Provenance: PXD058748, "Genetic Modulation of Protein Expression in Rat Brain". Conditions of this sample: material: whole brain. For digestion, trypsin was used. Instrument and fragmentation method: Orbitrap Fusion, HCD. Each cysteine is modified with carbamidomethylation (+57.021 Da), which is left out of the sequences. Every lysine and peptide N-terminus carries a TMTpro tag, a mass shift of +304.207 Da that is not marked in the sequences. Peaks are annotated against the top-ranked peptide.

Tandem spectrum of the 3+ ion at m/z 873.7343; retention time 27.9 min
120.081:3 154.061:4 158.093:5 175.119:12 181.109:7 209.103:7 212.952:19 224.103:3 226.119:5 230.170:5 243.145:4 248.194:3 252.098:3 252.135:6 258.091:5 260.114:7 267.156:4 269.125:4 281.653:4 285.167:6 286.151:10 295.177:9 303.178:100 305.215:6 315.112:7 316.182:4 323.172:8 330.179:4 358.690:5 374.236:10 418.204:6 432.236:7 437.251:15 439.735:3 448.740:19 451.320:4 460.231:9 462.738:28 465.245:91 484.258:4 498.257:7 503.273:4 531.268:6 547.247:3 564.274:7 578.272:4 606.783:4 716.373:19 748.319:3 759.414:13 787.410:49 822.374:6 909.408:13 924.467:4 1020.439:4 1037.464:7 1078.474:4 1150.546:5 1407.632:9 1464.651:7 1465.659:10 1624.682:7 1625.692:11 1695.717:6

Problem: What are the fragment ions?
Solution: 175.119 y1 | 303.178 y2 | 418.204 y3 | 547.247 y4 | 822.374 y6 | 909.408 y7 | 1037.464 y8 | 1150.546 y9 | 1407.632 y11 | 1464.651 y12 | 1624.682 y13 | 1695.717 y14 | 465.245 b1 | 716.373 b4 | 787.410 b5 | 924.467 b6 | 462.738 b6^2+ | 498.257 b7^2+ | 578.272 b8^2+ | 606.783 b9^2+ | 158.093 y1-NH3 | 285.167 y2-H2O | 286.151 y2-NH3 | 1020.439 y8-NH3 | 437.251 a1 | 759.414 a5 | 181.109 int(AH-CO) | 209.103 int(AH) | 226.119 int(PGA) | 252.135 int(PPG) | 258.091 int(PC) | 315.112 int(CGP) | 323.172 int(PPGA) | 460.231 int(PPGAH) | 531.268 int(PPGAHA) | 120.081 immonium F | 305.215 whole tag | 1465.659 y12 iso1 | 1625.692 y13 iso1

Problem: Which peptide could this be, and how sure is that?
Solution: CPPGAHACGPCLQSFQEDQR - almost certain, 99%

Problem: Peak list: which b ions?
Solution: b1, b4, b5, b6, b7, b8 and b9.

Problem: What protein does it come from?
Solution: Neural proliferation differentiation and control protein 1 (Npdc1, F7EWX9), residues 56 to 75.

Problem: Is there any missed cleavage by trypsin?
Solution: It has none.